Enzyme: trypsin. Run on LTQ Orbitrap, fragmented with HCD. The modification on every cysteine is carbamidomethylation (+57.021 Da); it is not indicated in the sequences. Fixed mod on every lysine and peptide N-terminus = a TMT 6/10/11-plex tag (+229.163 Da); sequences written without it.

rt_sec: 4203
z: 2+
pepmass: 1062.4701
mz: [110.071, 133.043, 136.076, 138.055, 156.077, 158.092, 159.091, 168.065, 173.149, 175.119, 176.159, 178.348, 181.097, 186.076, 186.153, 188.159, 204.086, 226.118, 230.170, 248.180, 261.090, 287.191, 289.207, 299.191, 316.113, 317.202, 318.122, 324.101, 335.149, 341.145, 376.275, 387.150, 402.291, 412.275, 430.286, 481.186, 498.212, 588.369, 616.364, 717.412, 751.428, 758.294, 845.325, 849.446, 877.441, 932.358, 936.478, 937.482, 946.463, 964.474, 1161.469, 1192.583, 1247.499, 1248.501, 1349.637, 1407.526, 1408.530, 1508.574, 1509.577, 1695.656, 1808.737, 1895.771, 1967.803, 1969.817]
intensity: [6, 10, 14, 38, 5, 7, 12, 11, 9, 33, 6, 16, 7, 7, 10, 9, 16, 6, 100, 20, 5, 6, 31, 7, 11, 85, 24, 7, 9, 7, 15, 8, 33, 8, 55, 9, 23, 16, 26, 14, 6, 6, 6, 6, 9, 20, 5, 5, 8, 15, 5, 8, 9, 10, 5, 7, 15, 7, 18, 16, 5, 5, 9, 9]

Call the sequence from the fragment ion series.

Precursor record: m/z 1062.4701 | charge 2+ | neutral mass 2122.926 Da.

The y ions, taken from the C-terminus, build up from water plus a proton (19.018):
y1 175.119: +156.101 = R
y2 335.149: +160.030 = C(+57.02)
y3 498.212: +163.063 = Y
y5 758.294: +260.082 = possibly E + M (order not shown)
y6 845.325: +87.031 = S
y7 932.358: +87.033 = S
y? 1247.499: +315.141 = possibly E + W (order not shown)
y? 1407.526: +160.027 = C(+57.02)
y? 1508.574: +101.048 = T
MH+ minus the last y ion: 615.36 = an unassigned stretch

The b ladder begins at 1.007 (a proton) and is read from the N-terminus:
b1 317.202: +316.195 = S with the terminal +229.16
b2 430.286: +113.084 = L/I
b3 616.364: +186.078 = W
b4 717.412: +101.048 = T
b5 877.441: +160.029 = C(+57.02)
b6 964.474: +87.033 = S
b8 1192.583: +228.109 = possibly D + L/I, or E + V, or M + P (order not shown)

These steps get as far as SLWTCS[228.109 Da]SS[260.082 Da]YCR, leaving the gaps open. Read L as L or I.

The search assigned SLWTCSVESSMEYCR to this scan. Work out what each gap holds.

228.109: VE, 228.111 by calculation
260.082: ME, 260.083 by calculation
Peptide mass: 2122.932 Da (calculated).

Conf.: firm
Annotated peaks: cleaved tag = 230.170 | b(1) = 317.202 | b(2) = 430.286 | y(1) = 175.119 | a(2) = 402.291 | a(1) = 289.207 | b(3) = 616.364 | y(2)-NH3 = 318.122 | y(3) = 498.212 | y(7) = 932.358 | a(3) = 588.369 | b(6) = 964.474 | imm Y = 136.076 | b(4) = 717.412 | imm W = 159.091 | imm C(cam) = 133.043 | y(10) isotope = 1248.501 | y(3)-NH3 = 481.186 | b(5) = 877.441 | y(10) = 1247.499 | y(2) = 335.149 | b(6)-H2O = 946.463 | b(2)-H2O = 412.275 | b(8) = 1192.583 | y(12) = 1508.574 | y(1)-NH3 = 158.092 | y(11) = 1407.526 | int YC = 324.101 | y(6) = 845.325 | a(5) = 849.446 | y(5) = 758.294 | int ME = 261.090 | a(6) isotope = 937.482 | a(6) = 936.478